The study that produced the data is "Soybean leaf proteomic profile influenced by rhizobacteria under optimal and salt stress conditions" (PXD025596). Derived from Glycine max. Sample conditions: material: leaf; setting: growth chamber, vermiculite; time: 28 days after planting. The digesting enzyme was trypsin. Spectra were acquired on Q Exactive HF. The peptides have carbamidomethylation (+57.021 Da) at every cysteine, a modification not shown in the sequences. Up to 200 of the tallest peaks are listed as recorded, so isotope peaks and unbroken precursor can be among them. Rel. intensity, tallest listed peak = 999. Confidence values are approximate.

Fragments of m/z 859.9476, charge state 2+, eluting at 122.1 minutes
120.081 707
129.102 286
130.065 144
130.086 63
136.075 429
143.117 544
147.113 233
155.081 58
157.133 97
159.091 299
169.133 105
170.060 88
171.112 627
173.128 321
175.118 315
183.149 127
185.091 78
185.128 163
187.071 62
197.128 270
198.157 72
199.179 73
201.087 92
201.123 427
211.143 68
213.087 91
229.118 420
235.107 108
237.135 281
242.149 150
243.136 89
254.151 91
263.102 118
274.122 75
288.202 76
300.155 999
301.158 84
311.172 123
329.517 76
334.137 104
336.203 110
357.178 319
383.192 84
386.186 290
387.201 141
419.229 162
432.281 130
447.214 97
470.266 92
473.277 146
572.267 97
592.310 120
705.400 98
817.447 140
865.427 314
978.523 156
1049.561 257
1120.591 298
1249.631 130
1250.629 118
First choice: GLADLEAALCLCTAIK, 99%
Modified residues: only the fixed ones | Molecular formula: C73H127N19O24S2 | Calculated monoisotopic mass: 1717.8743 Da | Intensity explained: 42% | Observed mass: 1717.881 Da
Ion assignments: 129.102: y1-H2O, 130.086: y1-NH3, 143.117: a2, 147.113: y1, 171.112: b2, 242.149: b3, 300.155: internal LAD, 301.158: internal LAD 13C, 357.178: b4, 432.281: y4, 470.266: b5, 592.310: y5, 705.400: y6, 865.427: y7, 978.523: y8, 1049.561: y9, 1120.591: y10, 1249.631: y11, 1250.629: y11 13C